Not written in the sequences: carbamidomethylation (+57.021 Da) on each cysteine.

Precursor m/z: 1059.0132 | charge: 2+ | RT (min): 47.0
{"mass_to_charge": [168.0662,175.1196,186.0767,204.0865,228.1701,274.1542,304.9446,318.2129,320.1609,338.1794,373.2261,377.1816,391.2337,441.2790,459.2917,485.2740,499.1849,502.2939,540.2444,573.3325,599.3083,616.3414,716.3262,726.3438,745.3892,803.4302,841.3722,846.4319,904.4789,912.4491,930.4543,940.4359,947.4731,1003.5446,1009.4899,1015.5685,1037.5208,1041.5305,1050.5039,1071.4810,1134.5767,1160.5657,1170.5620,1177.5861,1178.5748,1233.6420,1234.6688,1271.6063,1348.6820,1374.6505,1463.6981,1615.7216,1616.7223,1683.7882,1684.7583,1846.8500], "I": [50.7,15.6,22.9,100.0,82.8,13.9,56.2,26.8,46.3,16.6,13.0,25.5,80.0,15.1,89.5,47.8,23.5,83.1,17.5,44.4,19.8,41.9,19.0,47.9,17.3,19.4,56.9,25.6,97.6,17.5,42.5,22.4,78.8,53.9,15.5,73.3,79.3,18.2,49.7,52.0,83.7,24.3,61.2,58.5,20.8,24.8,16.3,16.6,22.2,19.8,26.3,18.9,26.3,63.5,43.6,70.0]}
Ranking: {"VKYGYDDVMVTTENPSK(+43.01)K": 0.90}
Mods: carbamylation on K17
Theoretical neutral mass: 2116.0147 Da
Error: -1.3 ppm
Explained intensity: 46%
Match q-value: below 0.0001
From protein: Vitellogenin domain-containing protein (DPMN_192633, A0A9D4BFA6)
Protein's organism: Dreissena polymorpha
Observed mass: 2116.012 Da
Order not shown by the fragments: G4-D6, P15-S16, K17-K18
Annotation:
y2 318.2129
y4 502.2939
y5 616.3414
y6 745.3892
y7 846.4319
y8 947.4731
y10 1177.5861
y17++ 1009.4899
b2 228.1701
b3 391.2337
b6 726.3438
b7 841.3722
b8 940.4359
b9 1071.4810
b10 1170.5620
b11 1271.6063
b14 1615.7216
y4-NH3 485.2740
y5-NH3 599.3083
y8-NH3 930.4543
y10-NH3 1160.5657
y12-NH3 1374.6505
b3-H2O 373.2261
a8 912.4491
parent-NH3++ 1050.5039
internal YGYD 499.1849
b14 M+1 1616.7223

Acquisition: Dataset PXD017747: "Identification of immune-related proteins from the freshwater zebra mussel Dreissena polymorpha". The sample is from Dreissena polymorpha. Enzymatic digestion was performed using trypsin. The measurements were made on Q Exactive HF.